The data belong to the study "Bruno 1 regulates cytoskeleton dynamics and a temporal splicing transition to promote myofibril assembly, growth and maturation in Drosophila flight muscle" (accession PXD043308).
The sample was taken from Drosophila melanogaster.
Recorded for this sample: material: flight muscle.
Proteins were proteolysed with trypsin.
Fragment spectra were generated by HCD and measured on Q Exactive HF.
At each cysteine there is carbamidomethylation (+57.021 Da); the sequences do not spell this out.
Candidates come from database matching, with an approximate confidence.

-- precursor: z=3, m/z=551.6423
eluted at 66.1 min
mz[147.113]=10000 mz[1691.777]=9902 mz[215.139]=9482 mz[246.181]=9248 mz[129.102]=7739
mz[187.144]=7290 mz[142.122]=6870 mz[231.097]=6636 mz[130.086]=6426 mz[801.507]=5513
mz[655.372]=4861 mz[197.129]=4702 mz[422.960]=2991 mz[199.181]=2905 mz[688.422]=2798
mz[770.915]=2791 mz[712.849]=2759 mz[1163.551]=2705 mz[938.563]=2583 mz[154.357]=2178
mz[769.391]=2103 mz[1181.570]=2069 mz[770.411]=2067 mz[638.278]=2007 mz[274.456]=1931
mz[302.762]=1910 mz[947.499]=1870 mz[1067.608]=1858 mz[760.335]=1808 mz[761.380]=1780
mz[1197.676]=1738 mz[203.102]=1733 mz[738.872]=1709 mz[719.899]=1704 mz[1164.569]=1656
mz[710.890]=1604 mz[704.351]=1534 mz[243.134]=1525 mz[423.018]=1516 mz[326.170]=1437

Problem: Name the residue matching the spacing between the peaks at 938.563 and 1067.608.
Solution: gap=129.045; residue=glutamate (E); residue mass=129.043

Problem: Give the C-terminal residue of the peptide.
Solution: K = lysine.

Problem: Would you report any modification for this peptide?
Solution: Nope.

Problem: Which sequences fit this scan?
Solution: ITELEEHIESLIVK (99%)

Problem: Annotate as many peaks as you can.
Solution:
147.113 → y1
215.139 → b2
246.181 → y2
129.102 → y1-H2O
187.144 → a2
231.097 → TE internal
130.086 → y1-NH3
801.507 → y7
655.372 → y11++
197.129 → b2-H2O
688.422 → y6
770.915 → y13++ isotope
1163.551 → b10-H2O
938.563 → y8
1181.570 → b10
770.411 → y13++
1067.608 → y9
203.102 → TE-CO internal
719.899 → y12++
710.890 → y12-H2O++
243.134 → EL internal
326.170 → b3-H2O

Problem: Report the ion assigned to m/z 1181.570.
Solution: m/z: 1181.570 | Ion: b10 | Description: the first 10 residues (ITELEEHIES), charge 1+

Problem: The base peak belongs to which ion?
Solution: The peak at m/z 147.113 is assigned to y1, which represents the last residue (K), charge 1+.

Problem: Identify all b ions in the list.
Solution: b2 and b10.